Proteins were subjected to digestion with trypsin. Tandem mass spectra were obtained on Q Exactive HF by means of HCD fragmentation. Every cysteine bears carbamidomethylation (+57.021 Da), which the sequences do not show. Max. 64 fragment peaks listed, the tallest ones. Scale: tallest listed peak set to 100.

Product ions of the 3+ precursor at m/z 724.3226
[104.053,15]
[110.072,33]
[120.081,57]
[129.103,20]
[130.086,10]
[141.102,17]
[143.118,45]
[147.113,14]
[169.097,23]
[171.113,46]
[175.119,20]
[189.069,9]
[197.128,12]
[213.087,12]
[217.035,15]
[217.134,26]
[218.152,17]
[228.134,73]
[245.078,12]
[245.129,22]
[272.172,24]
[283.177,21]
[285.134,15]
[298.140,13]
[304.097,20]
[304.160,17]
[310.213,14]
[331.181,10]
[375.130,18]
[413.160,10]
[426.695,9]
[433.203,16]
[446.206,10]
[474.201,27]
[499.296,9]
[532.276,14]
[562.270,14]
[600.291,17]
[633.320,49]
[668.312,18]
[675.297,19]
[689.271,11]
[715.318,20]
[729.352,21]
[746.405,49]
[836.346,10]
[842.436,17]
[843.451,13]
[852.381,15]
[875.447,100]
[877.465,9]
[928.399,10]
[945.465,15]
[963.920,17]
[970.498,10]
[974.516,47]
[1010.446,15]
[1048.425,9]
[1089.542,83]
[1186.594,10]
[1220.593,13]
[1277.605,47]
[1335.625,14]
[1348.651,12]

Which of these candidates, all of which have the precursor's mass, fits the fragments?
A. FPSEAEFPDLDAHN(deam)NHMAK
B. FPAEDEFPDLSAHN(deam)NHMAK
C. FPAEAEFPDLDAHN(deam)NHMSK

Choose B, FPAEDEFPDLSAHN(deam)NHMAK.

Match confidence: 90%
Next best: FPAEDEFPDLSAHNN(deam)HMAK: 5%
Labelled peaks under the best match: 104.05 is M immonium, 110.07 is H immonium, 120.08 is F immonium, 129.10 is y_1-H2O, 130.09 is y_1-NH3, 147.11 is y_1, 217.13 is a_2, 218.15 is y_2, 245.13 is b_2, 298.14 is int(PAE), 331.18 is y_3-H2O, 426.70 is y_7 2+, 562.27 is y_10 2+, 600.29 is y_5, 668.31 is y_12 2+, 675.30 is y_18 3+, 689.27 is b_6, 715.32 is y_6, 836.35 is b_7, 852.38 is y_7, 928.40 is y_16 2+, 963.92 is y_17 2+, 1010.45 is y_9, 1048.43 is b_9, 1335.63 is y_12